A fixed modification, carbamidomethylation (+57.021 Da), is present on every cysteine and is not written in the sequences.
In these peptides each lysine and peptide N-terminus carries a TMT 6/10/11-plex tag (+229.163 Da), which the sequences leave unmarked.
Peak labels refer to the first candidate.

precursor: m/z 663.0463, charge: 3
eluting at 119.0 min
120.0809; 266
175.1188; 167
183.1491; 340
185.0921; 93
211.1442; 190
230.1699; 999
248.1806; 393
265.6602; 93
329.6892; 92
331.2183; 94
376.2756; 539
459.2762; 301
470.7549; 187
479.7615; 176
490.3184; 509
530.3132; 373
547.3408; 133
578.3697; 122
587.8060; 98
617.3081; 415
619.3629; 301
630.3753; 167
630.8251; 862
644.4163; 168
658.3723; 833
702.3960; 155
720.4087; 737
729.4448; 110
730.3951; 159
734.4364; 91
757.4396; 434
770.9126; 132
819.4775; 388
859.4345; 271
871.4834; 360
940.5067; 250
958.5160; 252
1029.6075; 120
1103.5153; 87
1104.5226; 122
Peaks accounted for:
* 376.28 = y(1)
* 490.32 = y(2)
* 619.36 = y(3)
* 720.41 = y(4)
* 819.48 = y(5)
* 1029.61 = y(7)
* 331.22 = b(1)
* 459.28 = b(2)
* 530.31 = b(3)
* 658.37 = b(4)
* 757.44 = b(5)
* 871.48 = b(6)
* 958.52 = b(7)
* 702.40 = y(4)-H2O
* 940.51 = b(7)-H2O
* 630.38 = a(4)
* 729.44 = a(5)
* 183.15 = internal PI-CO
* 185.09 = internal SP
* 211.14 = internal PI
* 230.17 = tag ion
Assignment: TQAQVNSPIVTENK (0.99)
Modified residues: only the fixed ones; Chemical formula: C80[13C]8H149N21[15N]2O28; Theoretical neutral mass: 1986.1151 Da; Error: +1.0 ppm; Share of listed intensity explained: 65%; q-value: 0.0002; Taxon: Homo sapiens; Precursor neutral mass: 1986.117 Da

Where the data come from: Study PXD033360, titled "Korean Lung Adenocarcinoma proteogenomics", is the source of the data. The material is from Homo sapiens. Conditions of this sample: material: lung tissue; clinical group: never-smoker lung adenocarcinoma without EGFR or ALK alteration; extract: tryptic peptides, high-pH reversed-phase fraction, global proteome; fraction: 13. The protease used was trypsin. Run on Q Exactive, fragmented with HCD.